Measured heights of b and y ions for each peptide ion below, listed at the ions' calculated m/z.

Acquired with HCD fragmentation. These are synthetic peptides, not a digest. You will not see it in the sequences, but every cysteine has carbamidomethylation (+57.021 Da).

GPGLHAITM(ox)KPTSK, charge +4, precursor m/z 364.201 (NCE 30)
BEGIN PEAKS
808.423  12 <y7>
707.376  5 <y6>
565.305  12 <y10 2+>
560.340  19 <y5>
496.776  11 <y9 2+>
461.257  4 <y8 2+>
433.908  11 <y12 3+>
432.245  100 <y4>
404.715  24 <y7 2+>
335.193  22 <y3>
234.145  33 <y2>
231.627  3 <b5 2+>
216.626  27 <y4 2+>
212.103  2 <b3>
155.081  24 <b2>
147.113  23 <y1>
END PEAKS

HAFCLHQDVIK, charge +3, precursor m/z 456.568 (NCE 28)
BEGIN PEAKS
739.410  13 <y6>
629.286  12 <b5>
615.819  23 <y10 2+>
611.295  16 <b10 2+>
602.351  14 <y5>
580.300  18 <y9 2+>
554.753  72 <b9 2+>
516.202  9 <b4>
505.219  100 <b8 2+>
447.706  9 <b7 2+>
383.676  10 <b6 2+>
370.208  8 <y6 2+>
359.265  6 <y3>
260.197  11 <y2>
209.103  19 <b2>
147.113  58 <y1>
END PEAKS

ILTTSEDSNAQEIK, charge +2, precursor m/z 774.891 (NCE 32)
BEGIN PEAKS
1435.691  7 <y13>
1322.607  89 <y12>
1221.559  56 <y11>
1120.512  93 <y10>
1033.480  43 <y9>
1032.484  2 <b10>
904.437  58 <y8>
789.410  41 <y7>
702.378  13 <y6>
661.807  2 <y12 2+>
611.283  4 <y11 2+>
588.335  21 <y5>
560.759  3 <y10 2+>
517.298  20 <y4>
429.271  1 <b4>
389.239  12 <y3>
328.223  23 <b3>
260.197  20 <y2>
227.175  100 <b2>
147.113  19 <y1>
END PEAKS

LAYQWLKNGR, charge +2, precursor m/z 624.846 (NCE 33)
BEGIN PEAKS
1135.601  6 <y9>
1074.573  1 <b9>
1064.564  28 <y8>
901.500  40 <y7>
775.414  4 <b6>
773.442  100 <y6>
662.330  9 <b5>
587.362  61 <y5>
568.304  42 <y9 2+>
532.785  70 <y8 2+>
476.250  11 <b4>
474.278  47 <y4>
451.254  20 <y7 2+>
387.224  9 <y6 2+>
348.192  14 <b3>
346.183  24 <y3>
294.185  2 <y5 2+>
232.140  9 <y2>
185.128  25 <b2>
175.119  12 <y1>
END PEAKS

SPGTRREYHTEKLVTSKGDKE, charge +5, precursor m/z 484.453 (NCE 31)
BEGIN PEAKS
976.531  5 <y9>
863.447  10 <y8>
827.937  5 <b14 2+>
778.402  11 <b13 2+>
764.378  25 <y7>
721.860  39 <b12 2+>
715.035  5 <b19 3+>
667.862  5 <y12 2+>
663.331  20 <y6>
657.813  40 <b11 2+>
657.685  3 <b17 3+>
617.338  23 <y11 2+>
614.987  11 <b16 3+>
593.292  8 <b10 2+>
585.976  10 <b15 3+>
576.299  25 <y5>
552.817  29 <y10 2+>
552.294  21 <b14 3+>
542.768  85 <b9 2+>
519.271  43 <b13 3+>
499.262  5 <b5>
491.263  3 <y13 3+>
488.769  16 <y9 2+>
481.576  27 <b12 3+>
474.238  19 <b8 2+>
448.204  100 <y4>
445.577  26 <y12 3+>
438.878  15 <b11 3+>
432.227  18 <y8 2+>
411.894  3 <y11 3+>
395.863  6 <b10 3+>
392.707  10 <b7 2+>
391.182  7 <y3>
382.693  18 <y7 2+>
368.880  7 <y10 3+>
362.181  13 <b9 3+>
332.169  12 <y6 2+>
328.185  3 <b6 2+>
326.182  3 <y9 3+>
288.653  12 <y5 2+>
276.155  26 <y2>
224.606  1 <y4 2+>
185.092  5 <b2>
148.060  52 <y1>
END PEAKS

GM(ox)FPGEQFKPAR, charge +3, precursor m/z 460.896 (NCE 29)
BEGIN PEAKS
1029.548  1 <y9>
932.495  9 <y8>
875.473  2 <y7>
746.431  5 <y6>
618.372  8 <y5>
588.812  48 <y10 2+>
515.277  100 <y9 2+>
471.304  5 <y4>
466.751  14 <y8 2+>
438.240  3 <y7 2+>
373.719  1 <y6 2+>
352.133  3 <b3>
343.209  14 <y3>
205.064  21 <b2>
175.119  3 <y1>
172.108  1 <y3 2+>
END PEAKS

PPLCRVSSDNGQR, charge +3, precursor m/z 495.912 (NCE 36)
BEGIN PEAKS
862.401  7 <y8>
763.333  8 <y7>
694.839  100 <y12 2+>
676.301  4 <y6>
656.309  1 <b12 2+>
646.312  32 <y11 2+>
592.280  1 <b11 2+>
589.770  19 <y10 2+>
589.269  3 <y5>
509.755  2 <y9 2+>
506.748  1 <b9 2+>
474.242  24 <y4>
360.199  2 <y3>
312.668  1 <b5 2+>
308.197  1 <b3>
195.113  1 <b2>
175.119  11 <y1>
END PEAKS

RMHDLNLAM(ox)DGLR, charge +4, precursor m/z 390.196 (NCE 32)
BEGIN PEAKS
880.446  1 <b7>
767.362  25 <b6>
678.324  1 <y6>
653.319  9 <b5>
607.287  8 <y5>
607.276  8 <b10 2+>
540.235  21 <b4>
476.245  2 <b8 2+>
460.251  23 <y4>
440.727  17 <b7 2+>
425.208  9 <b3>
384.185  100 <b6 2+>
345.224  40 <y3>
327.163  18 <b5 2+>
317.832  1 <b8 3+>
288.203  6 <y2>
288.149  7 <b2>
270.621  33 <b4 2+>
213.108  8 <b3 2+>
175.119  19 <y1>
END PEAKS

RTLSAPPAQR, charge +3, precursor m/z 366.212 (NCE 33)
BEGIN PEAKS
726.389  1 <y7>
639.357  1 <y6>
568.320  18 <y5>
529.309  49 <b5>
471.267  100 <y4>
458.272  23 <b4>
374.215  13 <y3>
371.240  4 <b3>
303.178  4 <y2>
284.664  17 <y5 2+>
258.156  4 <b2>
236.137  11 <y4 2+>
186.124  1 <b3 2+>
175.119  14 <y1>
END PEAKS

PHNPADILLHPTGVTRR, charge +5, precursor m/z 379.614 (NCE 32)
BEGIN PEAKS
786.458  19 <y7>
689.405  7 <y6>
689.402  7 <y12 2+>
632.279  3 <b6>
588.358  5 <y5>
575.346  31 <y10 2+>
518.804  19 <y9 2+>
462.262  28 <y8 2+>
446.215  5 <b4>
393.733  93 <y7 2+>
383.900  3 <y10 3+>
349.162  90 <b3>
345.206  9 <y6 2+>
316.643  1 <b6 2+>
308.510  13 <y8 3+>
294.682  3 <y5 2+>
262.824  3 <y7 3+>
235.119  100 <b2>
223.611  6 <b4 2+>
175.119  29 <y1>
175.085  3 <b3 2+>
END PEAKS